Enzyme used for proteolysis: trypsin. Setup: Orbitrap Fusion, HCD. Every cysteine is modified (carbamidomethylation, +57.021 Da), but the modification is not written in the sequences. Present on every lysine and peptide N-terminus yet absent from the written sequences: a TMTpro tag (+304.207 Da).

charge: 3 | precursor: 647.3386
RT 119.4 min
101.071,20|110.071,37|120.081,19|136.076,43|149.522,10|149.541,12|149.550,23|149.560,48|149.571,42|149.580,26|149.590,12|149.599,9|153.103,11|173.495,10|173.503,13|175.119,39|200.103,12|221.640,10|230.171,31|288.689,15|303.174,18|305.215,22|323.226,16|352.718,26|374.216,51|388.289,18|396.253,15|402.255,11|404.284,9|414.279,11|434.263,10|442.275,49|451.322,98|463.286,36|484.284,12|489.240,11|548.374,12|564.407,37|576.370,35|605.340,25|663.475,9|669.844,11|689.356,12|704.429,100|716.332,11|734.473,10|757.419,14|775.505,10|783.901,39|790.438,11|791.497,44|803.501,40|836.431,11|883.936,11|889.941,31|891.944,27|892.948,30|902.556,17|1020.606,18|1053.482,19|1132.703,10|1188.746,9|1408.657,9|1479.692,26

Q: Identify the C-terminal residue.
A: It is arginine (R).

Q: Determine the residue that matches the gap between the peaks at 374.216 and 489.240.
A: The separation is 115.024, consistent with aspartate (D) at residue mass 115.027.

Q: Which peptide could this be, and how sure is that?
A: RPSELGCFSLDAQR (0.99)

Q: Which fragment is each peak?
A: 101.071 = Q immonium, 120.081 = F immonium, 175.119 = y1, 303.174 = y2, 305.215 = intact tag, 374.216 = y3, 489.240 = y4, 669.844 = b9^2, 689.356 = y6, 757.419 = b4-NH3, 783.901 = b11^2, 836.431 = y7, 1053.482 = y9, 1479.692 = y13